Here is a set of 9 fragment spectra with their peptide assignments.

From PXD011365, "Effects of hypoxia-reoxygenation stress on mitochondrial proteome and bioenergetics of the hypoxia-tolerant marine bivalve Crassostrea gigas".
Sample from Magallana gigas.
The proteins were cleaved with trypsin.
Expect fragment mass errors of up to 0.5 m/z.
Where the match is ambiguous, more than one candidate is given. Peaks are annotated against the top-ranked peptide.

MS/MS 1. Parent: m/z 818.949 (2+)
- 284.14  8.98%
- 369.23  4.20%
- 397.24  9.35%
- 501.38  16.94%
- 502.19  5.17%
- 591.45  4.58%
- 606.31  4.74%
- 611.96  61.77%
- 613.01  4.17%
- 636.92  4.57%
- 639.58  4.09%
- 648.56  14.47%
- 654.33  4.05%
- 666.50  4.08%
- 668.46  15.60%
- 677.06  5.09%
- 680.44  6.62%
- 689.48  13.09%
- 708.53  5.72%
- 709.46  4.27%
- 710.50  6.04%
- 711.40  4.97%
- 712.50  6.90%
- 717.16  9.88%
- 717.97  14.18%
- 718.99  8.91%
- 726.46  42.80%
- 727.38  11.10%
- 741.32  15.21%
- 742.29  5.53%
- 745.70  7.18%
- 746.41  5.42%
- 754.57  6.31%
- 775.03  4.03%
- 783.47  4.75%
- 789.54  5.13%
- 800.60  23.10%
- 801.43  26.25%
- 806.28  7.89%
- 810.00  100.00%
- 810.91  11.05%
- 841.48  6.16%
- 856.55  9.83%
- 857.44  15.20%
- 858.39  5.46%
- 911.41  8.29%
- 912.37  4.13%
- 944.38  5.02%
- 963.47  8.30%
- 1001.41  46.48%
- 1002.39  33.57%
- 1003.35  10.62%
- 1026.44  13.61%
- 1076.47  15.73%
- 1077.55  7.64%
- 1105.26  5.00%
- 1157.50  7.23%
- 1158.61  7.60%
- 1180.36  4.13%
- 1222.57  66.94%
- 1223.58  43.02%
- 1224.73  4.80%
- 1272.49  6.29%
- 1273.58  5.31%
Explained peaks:
y6: 726.46
y7 +D: 841.48
y9 +GK: 1026.44
y11 +PV: 1222.57
y11++: 611.96
y14++ +ATI: 754.57
b9: 911.41
b13++: 689.48
b3-H2O: 284.14
b4-H2O: 397.24
b7 or y12++: 668.46
p-H2O++: 810.00
y6 iso1: 727.38
b9 iso1: 912.37
y11 iso1: 1223.58
First choice: EATIPVGKDHTEVIK
Estimated confidence: firm

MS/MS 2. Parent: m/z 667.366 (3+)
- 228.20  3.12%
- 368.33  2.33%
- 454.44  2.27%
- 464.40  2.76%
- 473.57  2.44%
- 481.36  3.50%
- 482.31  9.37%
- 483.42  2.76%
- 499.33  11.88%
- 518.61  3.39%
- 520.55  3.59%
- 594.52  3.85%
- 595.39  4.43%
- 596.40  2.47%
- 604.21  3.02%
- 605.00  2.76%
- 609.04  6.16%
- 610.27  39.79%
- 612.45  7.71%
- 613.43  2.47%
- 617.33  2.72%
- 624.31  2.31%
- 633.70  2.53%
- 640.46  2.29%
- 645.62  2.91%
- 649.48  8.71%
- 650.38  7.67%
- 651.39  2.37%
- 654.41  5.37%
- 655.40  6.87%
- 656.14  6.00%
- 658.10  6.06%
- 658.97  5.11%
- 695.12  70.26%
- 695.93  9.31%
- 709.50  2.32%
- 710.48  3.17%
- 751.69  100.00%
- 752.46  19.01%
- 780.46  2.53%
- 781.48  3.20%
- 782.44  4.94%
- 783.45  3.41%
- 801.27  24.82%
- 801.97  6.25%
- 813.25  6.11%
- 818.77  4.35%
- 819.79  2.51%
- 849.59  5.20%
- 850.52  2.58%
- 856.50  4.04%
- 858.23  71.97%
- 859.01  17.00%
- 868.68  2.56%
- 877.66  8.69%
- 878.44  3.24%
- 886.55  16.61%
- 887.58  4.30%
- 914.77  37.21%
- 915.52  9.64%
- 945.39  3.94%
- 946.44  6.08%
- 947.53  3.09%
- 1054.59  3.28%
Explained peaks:
y6: 654.41
y14++: 695.12
y15++ +L: 751.69
y16++ +V: 801.27
y17++ +N: 858.23
y18++ +I: 914.77
y18+++: 610.27
b5: 499.33
b6 +L: 612.45
b5-NH3: 482.31
b6-NH3: 595.39
b5-NH3 iso1: 483.42
b6 iso1: 613.43
First choice: TAINVLGDSYGAAIVAHLSK
Estimated confidence: good

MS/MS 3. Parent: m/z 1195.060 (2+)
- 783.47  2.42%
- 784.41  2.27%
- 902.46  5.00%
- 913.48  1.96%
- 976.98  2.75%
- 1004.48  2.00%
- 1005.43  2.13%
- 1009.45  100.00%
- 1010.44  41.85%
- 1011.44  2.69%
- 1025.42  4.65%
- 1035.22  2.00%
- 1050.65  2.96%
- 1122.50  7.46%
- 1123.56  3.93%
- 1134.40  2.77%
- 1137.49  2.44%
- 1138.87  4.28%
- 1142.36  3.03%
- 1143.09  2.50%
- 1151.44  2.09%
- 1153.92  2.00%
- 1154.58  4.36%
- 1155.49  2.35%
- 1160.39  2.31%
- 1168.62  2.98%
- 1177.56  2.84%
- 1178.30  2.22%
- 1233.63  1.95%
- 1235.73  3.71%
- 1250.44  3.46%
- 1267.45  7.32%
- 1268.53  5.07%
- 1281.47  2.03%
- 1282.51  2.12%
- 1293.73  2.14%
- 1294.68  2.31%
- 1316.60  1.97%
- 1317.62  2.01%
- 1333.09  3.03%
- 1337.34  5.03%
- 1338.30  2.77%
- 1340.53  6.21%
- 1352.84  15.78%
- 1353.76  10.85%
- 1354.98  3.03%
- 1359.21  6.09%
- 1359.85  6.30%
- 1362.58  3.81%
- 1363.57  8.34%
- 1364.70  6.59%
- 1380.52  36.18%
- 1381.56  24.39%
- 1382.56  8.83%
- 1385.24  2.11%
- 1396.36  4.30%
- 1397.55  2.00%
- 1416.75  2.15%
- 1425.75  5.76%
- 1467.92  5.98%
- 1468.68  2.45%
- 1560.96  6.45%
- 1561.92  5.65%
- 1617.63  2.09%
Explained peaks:
y6: 783.47
y8 +PE: 1009.45
y9 +I: 1122.50
y10 +L: 1235.73
b8: 1025.42
b10 +EL: 1267.45
b11 +I: 1380.52
b10-NH3: 1250.44
b11-H2O: 1362.58
b11-NH3: 1363.57
y8 iso1: 1010.44
y9 iso1: 1123.56
b10 iso1: 1268.53
b11 iso1: 1381.56
First choice: VFIM[+15.9949]DNC[+57.0215]EELIPEYLNFAR
Estimated confidence: good

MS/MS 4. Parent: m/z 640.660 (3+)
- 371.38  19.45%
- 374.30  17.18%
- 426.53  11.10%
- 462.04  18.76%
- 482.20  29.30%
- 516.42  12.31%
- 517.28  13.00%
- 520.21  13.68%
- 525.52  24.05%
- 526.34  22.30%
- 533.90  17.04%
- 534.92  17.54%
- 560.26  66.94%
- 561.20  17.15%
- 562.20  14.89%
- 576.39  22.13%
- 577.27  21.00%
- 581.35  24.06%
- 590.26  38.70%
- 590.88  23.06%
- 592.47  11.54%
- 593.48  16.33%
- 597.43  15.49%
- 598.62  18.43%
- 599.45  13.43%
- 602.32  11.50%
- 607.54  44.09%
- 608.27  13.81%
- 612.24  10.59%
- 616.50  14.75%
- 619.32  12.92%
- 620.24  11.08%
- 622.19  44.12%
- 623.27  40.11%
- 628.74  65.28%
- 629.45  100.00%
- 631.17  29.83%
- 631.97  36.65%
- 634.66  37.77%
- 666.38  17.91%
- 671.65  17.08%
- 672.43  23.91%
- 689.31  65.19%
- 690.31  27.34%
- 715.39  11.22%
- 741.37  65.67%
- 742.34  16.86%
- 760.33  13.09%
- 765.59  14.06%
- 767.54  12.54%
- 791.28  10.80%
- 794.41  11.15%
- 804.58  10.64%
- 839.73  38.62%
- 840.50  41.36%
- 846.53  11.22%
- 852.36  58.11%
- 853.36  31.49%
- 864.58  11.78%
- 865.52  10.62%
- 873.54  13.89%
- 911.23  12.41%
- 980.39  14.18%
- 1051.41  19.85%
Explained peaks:
y3 +QAR: 374.30
y4 +W: 560.26
y5 +E: 689.31
y6 +Y: 852.36
y7 +Q: 980.39
y9++ +QE: 619.32
y12++ +KLE: 804.58
y13++ +A: 839.73
b9++: 534.92
b10++ +Y: 616.50
b14++: 873.54
b6-NH3: 666.38
b10-H2O++: 607.54
p-H2O+++: 634.66
y4 iso1: 561.20
y5 iso1: 690.31
y6 iso1: 853.36
First choice: QIAKLEQEQYEWQAR
Estimated confidence: firm

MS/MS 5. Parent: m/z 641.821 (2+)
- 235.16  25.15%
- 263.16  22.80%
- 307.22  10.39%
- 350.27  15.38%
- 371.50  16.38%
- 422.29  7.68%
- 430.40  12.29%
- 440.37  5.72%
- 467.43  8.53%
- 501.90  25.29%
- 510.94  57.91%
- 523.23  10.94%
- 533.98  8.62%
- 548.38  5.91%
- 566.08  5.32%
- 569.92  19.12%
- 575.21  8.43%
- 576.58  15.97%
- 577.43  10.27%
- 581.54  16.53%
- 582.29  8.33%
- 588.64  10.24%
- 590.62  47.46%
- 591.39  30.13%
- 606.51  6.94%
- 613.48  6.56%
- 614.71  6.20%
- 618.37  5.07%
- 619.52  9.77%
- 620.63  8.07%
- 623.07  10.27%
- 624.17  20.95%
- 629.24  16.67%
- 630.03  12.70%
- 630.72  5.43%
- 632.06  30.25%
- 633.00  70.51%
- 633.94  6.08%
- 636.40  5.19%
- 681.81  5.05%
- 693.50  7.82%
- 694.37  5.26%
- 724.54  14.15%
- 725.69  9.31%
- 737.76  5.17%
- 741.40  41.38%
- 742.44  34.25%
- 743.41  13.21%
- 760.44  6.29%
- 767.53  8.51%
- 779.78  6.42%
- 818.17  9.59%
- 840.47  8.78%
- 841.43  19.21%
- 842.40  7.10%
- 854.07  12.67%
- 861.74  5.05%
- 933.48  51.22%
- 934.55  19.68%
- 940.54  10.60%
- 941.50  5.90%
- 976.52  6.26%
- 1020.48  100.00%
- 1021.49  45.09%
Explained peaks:
y2 +C[+57.0215]K: 307.22
y3 +D: 422.29
y4 +T: 523.23
y5 +L: 636.40
y8 +PTV: 933.48
y8++: 467.43
y9 +S: 1020.48
y9++: 510.94
b2 +YV: 263.16
b3 +S: 350.27
b5 +PT: 548.38
b7 +VL: 760.44
b9 +TD: 976.52
y5-H2O: 618.37
b6-H2O: 629.24
a2: 235.16
p-H2O++: 633.00
y8 iso1: 934.55
y9 iso1: 1021.49
First choice: YVSPTVLTDC[+57.0215]K
Estimated confidence: firm

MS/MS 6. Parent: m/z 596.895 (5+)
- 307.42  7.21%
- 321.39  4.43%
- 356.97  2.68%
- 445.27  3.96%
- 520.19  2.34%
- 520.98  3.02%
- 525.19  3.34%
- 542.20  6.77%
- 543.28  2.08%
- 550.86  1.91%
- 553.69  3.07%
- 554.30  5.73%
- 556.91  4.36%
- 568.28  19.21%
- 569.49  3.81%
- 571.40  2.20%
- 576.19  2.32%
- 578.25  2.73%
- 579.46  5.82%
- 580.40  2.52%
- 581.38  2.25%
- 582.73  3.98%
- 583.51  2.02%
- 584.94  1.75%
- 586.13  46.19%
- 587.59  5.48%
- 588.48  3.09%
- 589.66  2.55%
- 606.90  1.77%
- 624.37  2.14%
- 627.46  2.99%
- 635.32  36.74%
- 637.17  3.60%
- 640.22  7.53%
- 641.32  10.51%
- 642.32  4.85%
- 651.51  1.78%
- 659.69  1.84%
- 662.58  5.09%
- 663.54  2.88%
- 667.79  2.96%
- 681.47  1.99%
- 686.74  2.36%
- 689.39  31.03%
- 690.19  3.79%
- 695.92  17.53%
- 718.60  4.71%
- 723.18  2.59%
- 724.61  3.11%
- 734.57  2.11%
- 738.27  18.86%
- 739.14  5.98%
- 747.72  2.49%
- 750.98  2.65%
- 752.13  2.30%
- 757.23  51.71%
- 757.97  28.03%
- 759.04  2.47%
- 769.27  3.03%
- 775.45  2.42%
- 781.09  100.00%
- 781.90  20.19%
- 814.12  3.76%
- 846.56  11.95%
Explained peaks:
y17+++: 689.39
y18+++ +F: 738.27
y19+++ +G: 757.23
y20+++ +A: 781.09
y22+++ +PV: 846.56
b4: 445.27
b5 +P: 542.20
b6 +V: 641.32
b8 +AG: 769.27
b5 iso1: 543.28
b6 iso1: 642.32
First choice: SNNEPVAGFFTHIGEQNVVHHLWGYK
Estimated confidence: good

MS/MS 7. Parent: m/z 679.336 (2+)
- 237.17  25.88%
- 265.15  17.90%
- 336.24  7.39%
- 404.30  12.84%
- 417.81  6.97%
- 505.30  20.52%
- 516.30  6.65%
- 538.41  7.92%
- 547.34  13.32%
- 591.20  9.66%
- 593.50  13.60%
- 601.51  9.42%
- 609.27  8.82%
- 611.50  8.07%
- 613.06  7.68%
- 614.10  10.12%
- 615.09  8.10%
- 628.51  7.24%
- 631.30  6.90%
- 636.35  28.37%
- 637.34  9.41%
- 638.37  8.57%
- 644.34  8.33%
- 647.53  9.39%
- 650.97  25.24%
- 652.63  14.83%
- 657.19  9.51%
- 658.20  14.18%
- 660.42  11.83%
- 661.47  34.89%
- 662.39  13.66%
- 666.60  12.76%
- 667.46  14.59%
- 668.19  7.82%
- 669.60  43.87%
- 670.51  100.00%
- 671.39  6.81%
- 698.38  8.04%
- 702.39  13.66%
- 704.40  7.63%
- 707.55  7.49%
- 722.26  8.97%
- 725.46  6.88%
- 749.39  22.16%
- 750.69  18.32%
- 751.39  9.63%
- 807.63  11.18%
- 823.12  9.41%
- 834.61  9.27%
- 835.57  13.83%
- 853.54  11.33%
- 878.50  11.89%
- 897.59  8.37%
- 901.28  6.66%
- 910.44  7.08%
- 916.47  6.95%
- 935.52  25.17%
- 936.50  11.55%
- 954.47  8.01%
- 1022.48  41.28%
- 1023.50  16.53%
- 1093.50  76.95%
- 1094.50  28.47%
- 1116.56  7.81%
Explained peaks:
y4: 404.30
y5 +T: 505.30
y6 +M: 636.35
y7 +L: 749.39
y8 +E: 878.50
y9 +G: 935.52
y10 +S: 1022.48
y11 +A: 1093.50
y11++: 547.34
b2 +TY: 265.15
b3 +A: 336.24
b6 +SGE: 609.27
b7 +L: 722.26
b9 +MT: 954.47
y11-H2O++: 538.41
b6-H2O: 591.20
b7-H2O: 704.40
a2: 237.17
p-H2O++: 670.51
y6 iso1: 637.34
y9 iso1: 936.50
y10 iso1: 1023.50
y11 iso1: 1094.50
First choice: TYASGELMTGSLK
Estimated confidence: firm

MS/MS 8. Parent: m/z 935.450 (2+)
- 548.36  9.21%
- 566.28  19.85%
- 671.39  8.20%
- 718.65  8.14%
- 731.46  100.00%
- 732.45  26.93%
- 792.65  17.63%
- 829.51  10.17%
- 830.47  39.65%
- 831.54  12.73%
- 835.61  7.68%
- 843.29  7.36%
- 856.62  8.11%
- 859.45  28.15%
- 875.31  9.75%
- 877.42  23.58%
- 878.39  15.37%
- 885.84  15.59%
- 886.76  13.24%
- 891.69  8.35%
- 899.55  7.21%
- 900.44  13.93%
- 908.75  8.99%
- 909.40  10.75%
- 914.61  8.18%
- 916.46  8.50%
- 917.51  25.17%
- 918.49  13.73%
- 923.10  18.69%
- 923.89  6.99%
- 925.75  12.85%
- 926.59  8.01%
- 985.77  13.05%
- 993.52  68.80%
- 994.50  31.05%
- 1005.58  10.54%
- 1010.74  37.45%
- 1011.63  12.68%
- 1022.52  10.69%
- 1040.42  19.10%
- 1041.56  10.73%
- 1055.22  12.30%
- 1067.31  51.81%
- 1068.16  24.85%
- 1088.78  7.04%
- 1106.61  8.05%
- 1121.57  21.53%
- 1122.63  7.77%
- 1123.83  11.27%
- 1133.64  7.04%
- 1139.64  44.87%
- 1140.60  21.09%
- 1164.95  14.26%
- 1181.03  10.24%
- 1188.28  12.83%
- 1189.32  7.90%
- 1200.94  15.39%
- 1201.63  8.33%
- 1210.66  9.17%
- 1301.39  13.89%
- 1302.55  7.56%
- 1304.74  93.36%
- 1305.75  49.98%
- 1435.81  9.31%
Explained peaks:
y6: 731.46
y7 +V: 830.47
y8 +Y: 993.52
y9 +I: 1106.61
y11 +PT: 1304.74
y12 +M: 1435.81
y12++: 718.65
y14++ +FE: 856.62
b5: 566.28
b8 +PTI: 877.42
b9 +Y: 1040.42
b10 +V: 1139.64
b5-H2O: 548.36
b8-H2O: 859.45
b9-H2O: 1022.52
b10-H2O: 1121.57
y6 iso1: 732.45
y7 iso1: 831.54
b8 iso1: 878.39
y8 iso1: 994.50
b9 iso1: 1041.56
b10-H2O iso1: 1122.63
b10 iso1: 1140.60
y11 iso1: 1305.75
First choice: TGFEMPTIYVPNMNQK
Estimated confidence: good

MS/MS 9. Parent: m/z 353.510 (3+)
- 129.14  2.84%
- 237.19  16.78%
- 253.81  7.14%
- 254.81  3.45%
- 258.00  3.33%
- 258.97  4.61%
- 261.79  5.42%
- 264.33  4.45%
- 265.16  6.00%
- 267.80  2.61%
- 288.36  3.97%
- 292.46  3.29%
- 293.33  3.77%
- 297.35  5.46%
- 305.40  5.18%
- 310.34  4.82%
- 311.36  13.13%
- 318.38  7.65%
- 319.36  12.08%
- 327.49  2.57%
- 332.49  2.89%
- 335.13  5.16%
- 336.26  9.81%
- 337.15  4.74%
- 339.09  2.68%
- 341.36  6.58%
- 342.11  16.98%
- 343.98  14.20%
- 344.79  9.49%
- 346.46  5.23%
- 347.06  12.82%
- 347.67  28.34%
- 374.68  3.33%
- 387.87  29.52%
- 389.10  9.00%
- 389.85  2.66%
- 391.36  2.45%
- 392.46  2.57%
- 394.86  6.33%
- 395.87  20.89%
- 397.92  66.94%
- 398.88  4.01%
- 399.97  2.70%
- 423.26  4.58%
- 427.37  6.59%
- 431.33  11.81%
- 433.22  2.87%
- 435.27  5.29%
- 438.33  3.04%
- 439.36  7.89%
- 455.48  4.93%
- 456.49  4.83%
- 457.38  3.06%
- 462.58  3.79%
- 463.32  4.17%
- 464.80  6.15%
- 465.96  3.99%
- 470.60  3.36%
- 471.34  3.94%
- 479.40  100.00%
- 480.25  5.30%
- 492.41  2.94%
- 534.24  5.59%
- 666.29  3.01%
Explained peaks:
y3 +FEK: 423.26
y5 +DQ: 666.29
y6++ +K: 397.92
y7++ +Y: 479.40
b2 +TY: 265.16
a2: 237.19
p-H2O+++: 347.67
First choice: TYKDQFEK
Estimated confidence: firm